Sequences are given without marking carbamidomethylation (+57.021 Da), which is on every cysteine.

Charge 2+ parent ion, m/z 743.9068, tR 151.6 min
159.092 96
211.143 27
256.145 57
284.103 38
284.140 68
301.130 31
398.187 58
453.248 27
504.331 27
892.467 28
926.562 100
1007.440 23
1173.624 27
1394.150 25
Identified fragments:
926.562 y8
159.092 imm W
284.140 b2
398.187 b3
256.145 a2
301.130 internal WN
453.248 internal PLNQ
211.143 internal PL
Peptide matches:
1. PWNYPLNQITLK | moderate
Precursor neutral mass: 1485.799 Da

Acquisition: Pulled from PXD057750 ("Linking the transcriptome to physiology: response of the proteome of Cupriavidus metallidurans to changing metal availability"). The sample material stems from Cupriavidus metallidurans CH34. Sample details: medium: Tris-buffered mineral salt medium with sodium gluconate. Digestion: trypsin. How were the spectra acquired? On Orbitrap Exploris 480, using HCD.